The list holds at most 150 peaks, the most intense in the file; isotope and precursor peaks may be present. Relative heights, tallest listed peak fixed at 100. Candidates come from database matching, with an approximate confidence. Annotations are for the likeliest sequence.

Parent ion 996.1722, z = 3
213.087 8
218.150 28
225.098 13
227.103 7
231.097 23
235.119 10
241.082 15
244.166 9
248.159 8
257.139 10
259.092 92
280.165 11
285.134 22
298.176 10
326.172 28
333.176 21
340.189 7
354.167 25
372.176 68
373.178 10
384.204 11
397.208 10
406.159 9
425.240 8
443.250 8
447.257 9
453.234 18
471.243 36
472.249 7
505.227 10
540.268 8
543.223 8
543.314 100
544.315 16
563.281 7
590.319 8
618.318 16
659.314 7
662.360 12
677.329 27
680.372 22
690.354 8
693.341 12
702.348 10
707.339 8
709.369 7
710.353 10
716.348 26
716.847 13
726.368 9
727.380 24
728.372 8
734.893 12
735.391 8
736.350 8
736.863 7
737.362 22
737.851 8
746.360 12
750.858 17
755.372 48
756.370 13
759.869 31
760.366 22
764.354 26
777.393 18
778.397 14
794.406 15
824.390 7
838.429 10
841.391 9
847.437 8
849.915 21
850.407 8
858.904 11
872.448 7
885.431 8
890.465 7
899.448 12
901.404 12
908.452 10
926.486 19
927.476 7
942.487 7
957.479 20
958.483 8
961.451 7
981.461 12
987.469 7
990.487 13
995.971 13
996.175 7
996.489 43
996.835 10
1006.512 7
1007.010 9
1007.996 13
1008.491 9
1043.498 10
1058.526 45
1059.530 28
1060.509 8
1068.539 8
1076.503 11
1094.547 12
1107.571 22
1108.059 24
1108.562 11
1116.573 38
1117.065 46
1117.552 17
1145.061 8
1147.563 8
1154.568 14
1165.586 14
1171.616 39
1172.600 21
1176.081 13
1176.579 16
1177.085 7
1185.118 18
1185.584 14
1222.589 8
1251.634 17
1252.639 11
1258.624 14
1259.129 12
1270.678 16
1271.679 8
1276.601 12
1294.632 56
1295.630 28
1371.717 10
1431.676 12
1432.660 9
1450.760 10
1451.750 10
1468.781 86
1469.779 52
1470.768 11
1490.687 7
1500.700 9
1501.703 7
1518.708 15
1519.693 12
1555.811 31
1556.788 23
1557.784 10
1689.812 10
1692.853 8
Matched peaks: 218.15 = y2, 333.18 = y3, 543.31 = y5, 680.37 = y6, 794.41 = y7, 957.48 = y8, 1058.53 = y9, 1171.62 = y10, 1270.68 = y11, 1371.72 = y12, 1468.78 = y13, 734.89 = y13^2, 1555.81 = y14, 1692.85 = y15, 1116.57 = y20^2, 1185.12 = y21^2, 1258.62 = y22^2, 872.45 = y23^3, 259.09 = b2, 372.18 = b3, 471.24 = b4, 618.32 = b5, 755.37 = b6, 981.46 = b8, 1094.55 = b9, 1165.59 = b10, 1294.63 = b11, 1431.68 = b12, 716.35 = b12^2, 1518.71 = b13, 759.87 = b13^2, 858.90 = b15^2, 908.45 = b16^2, 1222.59 = b21^2, 662.36 = y6-18, 777.39 = y7-17, 1154.57 = y10-17, 1450.76 = y13-18, 1451.75 = y13-17, 726.37 = y13-17^2, 838.43 = y15-17^2, 1107.57 = y20-18^2, 1108.06 = y20-17^2, 1176.08 = y21-18^2, 241.08 = b2-18, 354.17 = b3-18, 453.23 = b4-18, 737.36 = b6-18, 1147.56 = b10-18, 1276.60 = b11-18, 707.34 = b12-18^2, 1500.70 = b13-18, 750.86 = b13-18^2, 849.92 = b15-18^2, 899.45 = b16-18^2, 1006.51 = b18-18^2, 1145.06 = b20-18^2, 231.10 = a2, 443.25 = a4, 590.32 = a5, 727.38 = a6, 990.49 = precursor-17^3, 996.18 = precursor^3, 225.10 = internal-HS, 227.10 = internal-PE, 235.12 = internal-HP, 257.14 = internal-FH-28, 280.17 = internal-PTV-18, 285.13 = internal-FH, 298.18 = internal-PTV, 326.17 = internal-PID, 340.19 = internal-PEI, 384.20 = internal-VFH, 397.21 = internal-PIDA, 540.27 = internal-PEIAE, 677.33 = internal-PEIAEH, 373.18 = b3 isotope, 472.25 = b4 isotope, 544.32 = y5 isotope, 716.85 = b12^2 isotope, 735.39 = y13^2 isotope, 756.37 = b6 isotope, 760.37 = b13^2 isotope, 778.40 = y7-17 isotope, 958.48 = y8 isotope, 1007.01 = b18-18^2 isotope, 1059.53 = y9 isotope, 1108.56 = y20-17^2 isotope, 1117.07 = y20^2 isotope, 1176.58 = y21-18^2 isotope, 1177.09 = y21-18^2 2nd isotope, 1259.13 = y22^2 isotope, 1271.68 = y11 isotope, 1295.63 = b11 isotope, 1469.78 = y13 isotope, 1501.70 = b13-18 isotope
Possible peptides:
- EEIVFHPEIAEHSPTVLTYNHPIDAK (prob. 0.99)
PTMs: none
Formula: C136H204N34O42
Calculated mass: 2985.4872 Da
Precursor error: +2.5 ppm
Backbone bonds with an ion: 21 of 25
Species: Caenorhabditis elegans
Order not fixed by the main ion series: P7-E8, P22-I23, A25-K26

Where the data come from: The study covers Caenorhabditis elegans and Homo sapiens. Digestion enzyme: trypsin. The spectra come from Q Exactive HF, and fragmentation was by HCD.